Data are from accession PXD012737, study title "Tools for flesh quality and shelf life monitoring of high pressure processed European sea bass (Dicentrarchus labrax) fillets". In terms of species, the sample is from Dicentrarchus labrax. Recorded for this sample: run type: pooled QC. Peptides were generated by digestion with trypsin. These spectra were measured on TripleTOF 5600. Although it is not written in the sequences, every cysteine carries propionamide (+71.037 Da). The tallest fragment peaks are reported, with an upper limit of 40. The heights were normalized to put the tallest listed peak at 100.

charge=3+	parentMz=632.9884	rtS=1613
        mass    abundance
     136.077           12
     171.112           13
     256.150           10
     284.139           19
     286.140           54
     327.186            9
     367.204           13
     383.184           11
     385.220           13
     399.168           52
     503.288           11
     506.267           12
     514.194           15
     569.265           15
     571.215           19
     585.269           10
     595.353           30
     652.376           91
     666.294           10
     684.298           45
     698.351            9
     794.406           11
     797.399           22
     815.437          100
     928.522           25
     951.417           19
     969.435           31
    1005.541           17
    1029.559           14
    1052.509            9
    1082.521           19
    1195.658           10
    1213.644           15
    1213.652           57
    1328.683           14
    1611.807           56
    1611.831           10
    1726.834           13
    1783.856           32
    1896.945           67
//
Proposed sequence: IGDPWDPSTLYGPLHTK (prob. 99%)
Modifications: none
Formula: C88H129N21O26
Precursor error: +0.8 ppm
Bond coverage: 11 of 16
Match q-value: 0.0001
Organism: Dicentrarchus labrax
Observed mass: 1895.943 Da
Residues the ladder does not order: P4-W5, P7-S8, P13-L14, H15-K17
Ions assigned: 385.220 [y(3) +HTK], 595.353 [y(5) +PL], 652.376 [y(6) +G], 815.437 [y(7) +Y], 928.522 [y(8) +L], 1029.559 [y(9) +T], 1213.652 [y(11) +PS], 1328.683 [y(12) +D], 1611.807 [y(14) +PW], 1726.834 [y(15) +D], 1783.856 [y(16) +G], 171.112 [b(2) +IG], 286.140 [b(3) +D], 569.265 [b(5) +PW], 684.298 [b(6) +D], 969.435 [b(9) +PST], 1082.521 [b(10) +L], 367.204 [y(3)-H2O], 1195.658 [y(11)-H2O], 797.399 [y(14)-H2O++], 666.294 [b(6)-H2O], 951.417 [b(9)-H2O], 1896.945 [prec], 284.139 [PW internal], 399.168 [DPW internal], 514.194 [DPWD internal], 136.077 [Imm-Y]